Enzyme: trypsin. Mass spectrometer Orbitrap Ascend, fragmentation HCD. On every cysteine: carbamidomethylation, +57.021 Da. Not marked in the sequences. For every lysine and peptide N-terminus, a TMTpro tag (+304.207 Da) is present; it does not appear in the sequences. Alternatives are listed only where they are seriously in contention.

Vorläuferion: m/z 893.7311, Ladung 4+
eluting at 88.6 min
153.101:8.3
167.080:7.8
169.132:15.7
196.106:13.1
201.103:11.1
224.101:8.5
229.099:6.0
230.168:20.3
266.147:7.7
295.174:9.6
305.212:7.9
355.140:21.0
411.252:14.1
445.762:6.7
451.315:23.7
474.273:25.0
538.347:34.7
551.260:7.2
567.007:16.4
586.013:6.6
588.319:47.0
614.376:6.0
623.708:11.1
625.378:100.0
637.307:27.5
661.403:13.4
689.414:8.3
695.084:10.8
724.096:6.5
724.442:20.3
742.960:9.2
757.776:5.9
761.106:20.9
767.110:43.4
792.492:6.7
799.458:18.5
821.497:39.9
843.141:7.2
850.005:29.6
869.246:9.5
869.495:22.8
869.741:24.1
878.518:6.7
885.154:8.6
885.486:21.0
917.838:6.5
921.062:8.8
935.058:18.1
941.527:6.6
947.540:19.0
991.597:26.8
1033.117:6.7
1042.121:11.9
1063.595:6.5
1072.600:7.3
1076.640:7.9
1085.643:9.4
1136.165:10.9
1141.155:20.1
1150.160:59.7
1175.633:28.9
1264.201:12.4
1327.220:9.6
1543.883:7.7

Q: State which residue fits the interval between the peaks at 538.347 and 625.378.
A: Observed difference: 87.031. Matching residue: serine (S). Residue mass: 87.032.

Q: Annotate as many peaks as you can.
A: 451.315 y1 | 538.347 y2 | 625.378 y3 | 724.442 y4 | 821.497 y5 | 411.252 y5^2 | 637.307 y9^2 | 742.960 b5^2 | 792.492 b6^2 | 850.005 b7^2 | 567.007 b7^3 | 878.518 b8^2 | 586.013 b8^3 | 935.058 b9^2 | 623.708 b9^3 | 991.597 b10^2 | 661.403 b10^3 | 1042.121 b11^2 | 695.084 b11^3 | 1085.643 b12^2 | 724.096 b12^3 | 1150.160 b13^2 | 767.110 b13^3 | 799.458 b14^3 | 1264.201 b15^2 | 843.141 b15^3 | 445.762 y6-98^2 | 947.540 y7-98 | 474.273 y7-98^2 | 1175.633 y9-98 | 588.319 y9-98^2 | 1033.117 b11-18^2 | 1076.640 b12-18^2 | 1141.155 b13-18^2 | 1327.220 b17-98^2 | 869.246 precursor-98^4 | 201.103 int. PM-28 | 229.099 int. PM | 305.212 tag ion | 869.495 precursor-98^4 13C | 869.741 precursor-98^4 13C2

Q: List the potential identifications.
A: {"GKEKEVDGLLTSEPMGS[Phospho]PVSSK": 0.99}

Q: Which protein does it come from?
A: Ataxin-2-like protein (ATXN2L, Q8WWM7, Homo sapiens), residues 578 to 599.

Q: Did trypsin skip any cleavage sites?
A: Missed cleavage count: 2; located after K2 and K4.

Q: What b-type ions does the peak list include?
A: b5, b6, b7, b8, b9, b10, b11, b12, b13, b14 and b15.